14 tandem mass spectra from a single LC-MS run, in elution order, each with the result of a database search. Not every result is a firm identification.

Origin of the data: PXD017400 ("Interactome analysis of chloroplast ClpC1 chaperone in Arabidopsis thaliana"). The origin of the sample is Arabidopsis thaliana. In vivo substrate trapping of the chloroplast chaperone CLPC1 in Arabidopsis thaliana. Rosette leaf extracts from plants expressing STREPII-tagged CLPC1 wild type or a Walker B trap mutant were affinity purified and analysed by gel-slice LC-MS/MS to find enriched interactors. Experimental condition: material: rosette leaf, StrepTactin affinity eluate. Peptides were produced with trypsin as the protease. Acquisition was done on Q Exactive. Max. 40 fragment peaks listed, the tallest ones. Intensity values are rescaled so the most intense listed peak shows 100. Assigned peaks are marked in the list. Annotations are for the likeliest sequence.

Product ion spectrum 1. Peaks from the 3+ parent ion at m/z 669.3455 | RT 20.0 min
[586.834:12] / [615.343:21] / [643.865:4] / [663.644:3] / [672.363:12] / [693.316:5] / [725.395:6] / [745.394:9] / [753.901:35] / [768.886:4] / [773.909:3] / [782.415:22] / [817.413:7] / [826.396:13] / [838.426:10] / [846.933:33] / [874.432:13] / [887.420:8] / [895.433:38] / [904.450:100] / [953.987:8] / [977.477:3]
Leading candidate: no confident match

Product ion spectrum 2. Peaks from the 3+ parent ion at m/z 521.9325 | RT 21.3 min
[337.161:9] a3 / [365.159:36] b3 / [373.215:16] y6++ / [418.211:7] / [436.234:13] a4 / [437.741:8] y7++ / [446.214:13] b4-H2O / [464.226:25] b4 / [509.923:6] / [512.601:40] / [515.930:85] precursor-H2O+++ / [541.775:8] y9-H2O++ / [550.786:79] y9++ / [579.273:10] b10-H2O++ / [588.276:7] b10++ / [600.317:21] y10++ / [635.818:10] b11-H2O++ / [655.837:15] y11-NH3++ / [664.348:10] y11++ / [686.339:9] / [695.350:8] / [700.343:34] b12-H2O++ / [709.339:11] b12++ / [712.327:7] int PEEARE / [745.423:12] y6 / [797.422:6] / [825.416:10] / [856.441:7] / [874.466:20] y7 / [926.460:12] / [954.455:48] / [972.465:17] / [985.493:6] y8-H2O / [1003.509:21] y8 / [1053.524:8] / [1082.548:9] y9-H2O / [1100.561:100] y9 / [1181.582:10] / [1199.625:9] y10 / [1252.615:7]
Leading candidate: (fo)-HAQVPEEARELEK
Est. probability: 90%
Modifications: formylation on the N-terminus | Molecular formula: C66H106N20O24 | Precursor mass error: +4.3 ppm | Share of listed intensity explained: 75% | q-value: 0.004

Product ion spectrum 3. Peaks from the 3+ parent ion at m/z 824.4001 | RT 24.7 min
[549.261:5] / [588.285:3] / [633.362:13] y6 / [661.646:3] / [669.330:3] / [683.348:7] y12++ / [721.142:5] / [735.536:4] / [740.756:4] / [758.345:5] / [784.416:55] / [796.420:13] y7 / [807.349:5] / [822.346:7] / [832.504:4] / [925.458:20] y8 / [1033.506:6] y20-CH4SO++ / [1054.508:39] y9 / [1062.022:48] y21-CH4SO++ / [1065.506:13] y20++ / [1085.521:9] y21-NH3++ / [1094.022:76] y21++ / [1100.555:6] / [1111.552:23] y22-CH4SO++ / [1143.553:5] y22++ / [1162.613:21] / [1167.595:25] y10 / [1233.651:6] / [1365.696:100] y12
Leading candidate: ANVGGGSSSNKM(ox)PTLEEYGTNLTK
Est. probability: 90%
Modifications: oxidation on M12 | Molecular formula: C102H167N29O40S | Precursor mass error: +5.6 ppm | Share of listed intensity explained: 75% | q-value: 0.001 | Cleavage: one end was not made by the enzyme

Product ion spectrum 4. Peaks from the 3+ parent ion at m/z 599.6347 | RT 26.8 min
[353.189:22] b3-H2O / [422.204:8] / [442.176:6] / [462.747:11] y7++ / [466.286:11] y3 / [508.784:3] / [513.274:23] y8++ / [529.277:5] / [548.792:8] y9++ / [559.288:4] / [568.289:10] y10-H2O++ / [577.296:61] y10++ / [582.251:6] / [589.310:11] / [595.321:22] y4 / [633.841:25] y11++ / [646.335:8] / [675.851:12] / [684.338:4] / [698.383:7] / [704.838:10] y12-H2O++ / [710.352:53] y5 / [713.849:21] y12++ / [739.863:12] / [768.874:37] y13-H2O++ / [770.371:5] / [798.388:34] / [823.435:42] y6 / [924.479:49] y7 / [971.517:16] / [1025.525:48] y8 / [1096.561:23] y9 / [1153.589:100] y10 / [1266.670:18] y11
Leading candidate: ELQC(cam)IGATTLDEYRK
Est. probability: 50%
Also possible: ELQC(cam)IGATTIDEYRK (prob. 50%)

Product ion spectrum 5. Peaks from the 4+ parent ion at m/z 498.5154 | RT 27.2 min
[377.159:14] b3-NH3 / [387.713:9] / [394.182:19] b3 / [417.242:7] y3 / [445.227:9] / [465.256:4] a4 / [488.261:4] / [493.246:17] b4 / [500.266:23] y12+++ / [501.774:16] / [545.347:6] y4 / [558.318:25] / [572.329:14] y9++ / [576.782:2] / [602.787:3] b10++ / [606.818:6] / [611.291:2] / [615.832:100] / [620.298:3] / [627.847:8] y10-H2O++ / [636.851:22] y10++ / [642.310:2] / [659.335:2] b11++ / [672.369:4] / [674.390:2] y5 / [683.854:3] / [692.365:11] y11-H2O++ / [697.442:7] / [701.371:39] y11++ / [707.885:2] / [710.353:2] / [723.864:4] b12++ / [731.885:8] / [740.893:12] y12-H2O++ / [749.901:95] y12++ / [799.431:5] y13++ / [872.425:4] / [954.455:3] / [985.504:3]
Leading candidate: (cam)-HAQVPEEARELEKELR
Est. probability: 50%
Also possible: H(cam)AQVPEEARELEKELR (prob. 20%)

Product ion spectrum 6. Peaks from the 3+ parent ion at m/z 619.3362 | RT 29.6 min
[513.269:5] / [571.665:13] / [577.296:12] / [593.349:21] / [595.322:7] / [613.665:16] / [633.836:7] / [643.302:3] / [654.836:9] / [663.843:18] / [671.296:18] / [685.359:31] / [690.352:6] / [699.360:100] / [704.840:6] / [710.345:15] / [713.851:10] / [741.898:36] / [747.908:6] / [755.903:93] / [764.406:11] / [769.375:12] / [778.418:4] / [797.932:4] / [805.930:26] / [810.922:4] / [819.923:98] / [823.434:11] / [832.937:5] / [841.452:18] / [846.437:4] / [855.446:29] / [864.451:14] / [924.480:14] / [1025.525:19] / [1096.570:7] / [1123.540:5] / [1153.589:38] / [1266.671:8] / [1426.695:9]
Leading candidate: no peptide assigned

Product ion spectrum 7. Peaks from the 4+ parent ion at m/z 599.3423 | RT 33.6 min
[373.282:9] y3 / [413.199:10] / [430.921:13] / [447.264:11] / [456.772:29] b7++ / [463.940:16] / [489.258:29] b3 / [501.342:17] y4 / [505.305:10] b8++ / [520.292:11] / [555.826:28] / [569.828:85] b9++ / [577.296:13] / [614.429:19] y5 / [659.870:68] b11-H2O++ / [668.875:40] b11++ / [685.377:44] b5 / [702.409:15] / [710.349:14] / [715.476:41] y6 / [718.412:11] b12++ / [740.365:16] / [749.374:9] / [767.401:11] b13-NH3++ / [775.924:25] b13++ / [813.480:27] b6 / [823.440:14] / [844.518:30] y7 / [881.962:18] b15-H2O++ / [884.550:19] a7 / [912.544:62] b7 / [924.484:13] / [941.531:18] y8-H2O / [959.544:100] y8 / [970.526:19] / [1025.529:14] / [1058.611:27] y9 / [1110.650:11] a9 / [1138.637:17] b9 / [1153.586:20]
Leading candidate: (cam)-RFQPVKVPEPTVDETIQILK
Est. probability: 55%

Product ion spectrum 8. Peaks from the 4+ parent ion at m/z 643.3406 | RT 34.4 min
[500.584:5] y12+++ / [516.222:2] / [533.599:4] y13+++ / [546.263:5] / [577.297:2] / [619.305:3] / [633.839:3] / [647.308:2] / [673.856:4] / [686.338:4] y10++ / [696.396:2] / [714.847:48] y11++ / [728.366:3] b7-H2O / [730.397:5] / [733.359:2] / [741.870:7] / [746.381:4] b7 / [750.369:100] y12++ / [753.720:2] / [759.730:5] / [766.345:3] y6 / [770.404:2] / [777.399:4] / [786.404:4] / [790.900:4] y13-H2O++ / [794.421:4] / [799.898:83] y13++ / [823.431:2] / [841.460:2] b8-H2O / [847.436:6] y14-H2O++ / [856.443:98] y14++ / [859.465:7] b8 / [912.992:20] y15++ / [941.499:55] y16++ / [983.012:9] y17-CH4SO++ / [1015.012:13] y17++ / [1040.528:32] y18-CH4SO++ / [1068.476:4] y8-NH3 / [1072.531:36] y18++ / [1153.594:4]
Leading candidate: VITLDM(ox)GLLVAGTK(cam)YRGEFEER
Est. probability: 30%

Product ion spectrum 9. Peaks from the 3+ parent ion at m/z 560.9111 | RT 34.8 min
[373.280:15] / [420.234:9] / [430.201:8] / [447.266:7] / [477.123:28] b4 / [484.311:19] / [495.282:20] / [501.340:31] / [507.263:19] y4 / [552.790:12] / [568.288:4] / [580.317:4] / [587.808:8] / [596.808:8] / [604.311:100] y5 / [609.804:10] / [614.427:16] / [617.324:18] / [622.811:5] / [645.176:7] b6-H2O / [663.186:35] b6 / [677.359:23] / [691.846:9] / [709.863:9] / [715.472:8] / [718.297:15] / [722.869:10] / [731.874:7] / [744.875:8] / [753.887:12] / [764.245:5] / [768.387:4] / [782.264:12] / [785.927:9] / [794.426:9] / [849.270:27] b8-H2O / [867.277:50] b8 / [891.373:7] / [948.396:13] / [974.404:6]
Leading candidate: SYSDEGFGPIPSSWK with an aluminium ion in place of three protons (+23.958 Da); the site is not settled
Est. probability: 40%

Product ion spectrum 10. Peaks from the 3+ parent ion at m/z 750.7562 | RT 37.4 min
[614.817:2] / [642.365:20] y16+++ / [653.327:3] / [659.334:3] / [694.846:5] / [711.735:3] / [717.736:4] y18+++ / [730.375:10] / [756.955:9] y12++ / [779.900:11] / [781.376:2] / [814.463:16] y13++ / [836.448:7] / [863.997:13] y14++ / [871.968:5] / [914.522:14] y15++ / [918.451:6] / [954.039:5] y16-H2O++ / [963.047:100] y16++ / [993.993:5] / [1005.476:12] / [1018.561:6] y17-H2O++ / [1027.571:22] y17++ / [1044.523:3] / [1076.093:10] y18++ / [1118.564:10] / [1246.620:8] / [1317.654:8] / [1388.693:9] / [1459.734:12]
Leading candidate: VPEPTVDETIQILK(cam)GLRER
Est. probability: 20%
Also possible: VPEPTVDE(cam)TIQILKGLRER (prob. 10%); VPEPTVDETIQILKGLRE(cam)R (prob. 5%)

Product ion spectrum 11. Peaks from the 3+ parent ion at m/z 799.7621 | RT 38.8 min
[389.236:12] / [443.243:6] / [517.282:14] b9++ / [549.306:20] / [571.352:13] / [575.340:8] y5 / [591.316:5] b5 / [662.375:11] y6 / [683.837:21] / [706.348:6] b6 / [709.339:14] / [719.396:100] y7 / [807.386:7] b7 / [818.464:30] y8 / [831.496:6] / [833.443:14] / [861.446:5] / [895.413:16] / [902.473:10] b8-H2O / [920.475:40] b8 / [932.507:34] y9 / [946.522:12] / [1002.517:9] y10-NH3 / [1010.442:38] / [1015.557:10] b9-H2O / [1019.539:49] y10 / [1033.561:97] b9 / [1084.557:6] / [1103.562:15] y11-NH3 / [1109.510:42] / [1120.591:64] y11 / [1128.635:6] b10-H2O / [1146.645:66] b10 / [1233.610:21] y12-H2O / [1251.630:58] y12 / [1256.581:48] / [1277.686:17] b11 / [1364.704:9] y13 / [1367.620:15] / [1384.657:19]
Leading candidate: TVDFKN(deam)TLLIMTSNVGSSVIEK
Est. probability: 95%
Modifications: deamidation on N6 | Molecular formula: C105H177N25O36S | Precursor mass error: +5.7 ppm | Share of listed intensity explained: 69% | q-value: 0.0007

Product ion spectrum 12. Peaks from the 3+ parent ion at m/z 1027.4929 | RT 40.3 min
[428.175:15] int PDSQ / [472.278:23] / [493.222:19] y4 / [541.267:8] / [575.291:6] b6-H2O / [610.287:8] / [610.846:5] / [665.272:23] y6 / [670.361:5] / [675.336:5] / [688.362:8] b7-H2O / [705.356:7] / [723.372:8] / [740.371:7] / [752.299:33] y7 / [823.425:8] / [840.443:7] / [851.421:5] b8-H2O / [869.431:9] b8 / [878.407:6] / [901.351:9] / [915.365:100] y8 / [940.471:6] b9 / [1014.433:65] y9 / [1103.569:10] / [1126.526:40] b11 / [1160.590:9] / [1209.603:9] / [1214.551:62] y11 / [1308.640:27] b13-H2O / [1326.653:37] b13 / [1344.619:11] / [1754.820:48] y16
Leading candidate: VFTGTSLYAGESLPDSQLSLVYSGDC(cam)GSR(me)
Est. probability: 35%

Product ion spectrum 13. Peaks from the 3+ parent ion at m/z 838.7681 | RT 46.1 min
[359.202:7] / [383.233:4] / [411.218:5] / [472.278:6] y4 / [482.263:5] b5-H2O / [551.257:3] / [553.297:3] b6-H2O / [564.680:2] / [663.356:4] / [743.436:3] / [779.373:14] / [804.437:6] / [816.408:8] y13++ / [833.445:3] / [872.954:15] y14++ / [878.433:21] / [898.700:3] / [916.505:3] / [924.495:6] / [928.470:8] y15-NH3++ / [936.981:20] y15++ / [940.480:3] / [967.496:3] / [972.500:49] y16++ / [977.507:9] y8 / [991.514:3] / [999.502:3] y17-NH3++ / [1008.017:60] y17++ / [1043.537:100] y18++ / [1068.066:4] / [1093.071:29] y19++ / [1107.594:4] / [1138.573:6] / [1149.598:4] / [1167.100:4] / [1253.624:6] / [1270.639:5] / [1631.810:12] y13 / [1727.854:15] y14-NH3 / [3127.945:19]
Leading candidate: ESLVAAAQLSYQYISDRFLPDK
Est. probability: 90%
Modifications: none | Molecular formula: C114H176N28O36 | Precursor mass error: +0.9 ppm | Share of listed intensity explained: 70% | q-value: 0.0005 | Cleavage: one end was not made by the enzyme

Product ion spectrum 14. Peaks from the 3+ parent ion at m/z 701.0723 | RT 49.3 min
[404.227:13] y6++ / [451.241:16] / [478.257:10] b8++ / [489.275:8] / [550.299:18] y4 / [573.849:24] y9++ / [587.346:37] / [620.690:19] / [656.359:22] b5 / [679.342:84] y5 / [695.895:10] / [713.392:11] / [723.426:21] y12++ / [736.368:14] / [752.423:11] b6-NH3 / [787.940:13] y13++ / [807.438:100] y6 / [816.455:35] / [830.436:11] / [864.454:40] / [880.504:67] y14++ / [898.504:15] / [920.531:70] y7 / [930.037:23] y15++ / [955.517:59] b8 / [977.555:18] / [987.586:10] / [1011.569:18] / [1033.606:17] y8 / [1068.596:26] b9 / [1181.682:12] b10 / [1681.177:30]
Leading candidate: LEVK(cam)EIADILLKEVFER
Est. probability: 45%
Also possible: LEVKE(cam)IADILLKEVFER (prob. 30%)